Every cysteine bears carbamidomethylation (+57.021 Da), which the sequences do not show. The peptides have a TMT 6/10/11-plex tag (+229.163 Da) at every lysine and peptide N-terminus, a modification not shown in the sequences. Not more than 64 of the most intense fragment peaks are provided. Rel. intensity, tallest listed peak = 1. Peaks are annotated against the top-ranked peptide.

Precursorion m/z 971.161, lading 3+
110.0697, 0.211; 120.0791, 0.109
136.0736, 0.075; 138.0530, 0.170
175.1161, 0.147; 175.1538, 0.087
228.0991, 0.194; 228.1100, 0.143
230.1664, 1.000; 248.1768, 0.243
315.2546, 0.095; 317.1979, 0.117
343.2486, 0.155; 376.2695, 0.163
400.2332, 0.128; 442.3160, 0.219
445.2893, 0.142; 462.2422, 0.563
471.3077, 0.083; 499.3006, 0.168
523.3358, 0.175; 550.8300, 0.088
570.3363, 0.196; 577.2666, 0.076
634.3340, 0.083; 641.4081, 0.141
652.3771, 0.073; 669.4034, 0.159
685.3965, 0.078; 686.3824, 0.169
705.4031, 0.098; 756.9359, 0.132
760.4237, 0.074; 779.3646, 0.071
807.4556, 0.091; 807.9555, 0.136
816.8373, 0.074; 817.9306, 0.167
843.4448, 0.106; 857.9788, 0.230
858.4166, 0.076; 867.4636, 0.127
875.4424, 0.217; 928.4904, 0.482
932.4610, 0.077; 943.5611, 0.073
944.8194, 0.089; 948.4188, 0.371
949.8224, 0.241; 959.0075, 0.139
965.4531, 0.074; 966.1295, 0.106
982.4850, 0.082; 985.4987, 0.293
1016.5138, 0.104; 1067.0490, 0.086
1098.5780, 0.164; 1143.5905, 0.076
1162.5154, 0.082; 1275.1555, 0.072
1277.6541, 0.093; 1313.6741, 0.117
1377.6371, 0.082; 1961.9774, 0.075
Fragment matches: cleaved tag = 230.1664 | y5+ = 928.4904 | y6+ = 985.4987 | parent-CH4SO+++ = 949.8224 | y11++ = 857.9788 | b4-CH4SO+ = 570.3363 | y2+ = 523.3358 | b3-CH4SO+ = 499.3006 | y7+ = 1098.5780 | y1+ = 376.2695 | b5-CH4SO+ = 669.4034 | y13++ = 959.0075 | y10++ isotope = 807.9555 | y9++ = 756.9359 | b2-CH4SO+ = 400.2332 | b1+ = 317.1979 | imm. F = 120.0791 | y14++ = 1016.5138 | y10++ = 807.4556 | b4+ = 634.3340 | y3+ = 652.3771
Best match: SM(+15.99)VAVM(+15.99)DSDTTGKLGFEEFK (prob. 0.99)
Monoisotopic mass: 2910.4963 Da
Bonds covered: 13 of 19
Source protein: Calpain small subunit 1 (Capns1, O88456)
Taxon: Mus musculus
Stretches of unproven order: M2-A4, V5-M6, S8-D9, G12-K13, F16-E17

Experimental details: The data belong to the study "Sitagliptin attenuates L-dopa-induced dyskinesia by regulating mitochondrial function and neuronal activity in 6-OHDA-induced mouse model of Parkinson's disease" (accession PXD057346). The biological source of the sample is Mus musculus. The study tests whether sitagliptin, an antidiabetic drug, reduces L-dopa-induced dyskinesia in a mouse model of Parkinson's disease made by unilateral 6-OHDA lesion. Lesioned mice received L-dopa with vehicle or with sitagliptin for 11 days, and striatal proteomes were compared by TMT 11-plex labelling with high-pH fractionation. Digestion protease: trypsin. Run on Orbitrap Exploris 240, fragmented with HCD.